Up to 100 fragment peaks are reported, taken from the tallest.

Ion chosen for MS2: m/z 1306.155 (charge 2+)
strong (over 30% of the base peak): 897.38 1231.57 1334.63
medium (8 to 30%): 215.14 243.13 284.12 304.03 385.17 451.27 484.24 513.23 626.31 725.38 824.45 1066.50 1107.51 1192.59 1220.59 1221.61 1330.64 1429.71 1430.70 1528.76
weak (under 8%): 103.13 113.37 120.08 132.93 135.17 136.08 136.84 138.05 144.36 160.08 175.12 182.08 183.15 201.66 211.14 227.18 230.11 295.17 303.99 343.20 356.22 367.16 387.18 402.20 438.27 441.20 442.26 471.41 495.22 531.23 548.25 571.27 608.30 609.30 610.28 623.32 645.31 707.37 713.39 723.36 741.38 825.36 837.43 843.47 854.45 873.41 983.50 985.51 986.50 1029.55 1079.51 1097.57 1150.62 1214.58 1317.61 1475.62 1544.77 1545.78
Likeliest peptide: QSEIPADTQLVVVPGGFSYGDYLR
Estimated confidence: 0.90
Mods: none
Source protein: Phosphoribosylformylglycinamidine synthase subunit PurQ (purQ, A0AAI8MJ63)
Taxon: Helicobacter cinaedi
Residues whose order the peaks leave open: Q1-A6, D7-V11, P14-F17, S18-Y19, G20-D21, Y22-L23
Fragment matches:
ion	m/z
imm F	120.08
imm Y	136.08
y1	175.12
internal-PAD	284.12
internal-TQL	343.20
internal-PADT	385.17
b4-NH3	441.20
internal-TQLV	442.26
y3	451.27
internal-PADTQ	513.23
b6-H2O	608.30
b6-NH3	609.30
y5	623.32
b6	626.31
b8-NH3	825.36
y7	873.41
b10-NH3	1066.50
y11	1231.57
y12	1330.64
y13	1429.71

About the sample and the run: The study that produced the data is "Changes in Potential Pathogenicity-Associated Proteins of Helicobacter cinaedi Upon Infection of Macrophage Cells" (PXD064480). Organism(s): Helicobacter cinaedi CCUG 18818 = ATCC BAA-847. Experimental condition: strain: ATCC BAA-847. The protease here was trypsin. Acquired on Q Exactive HF.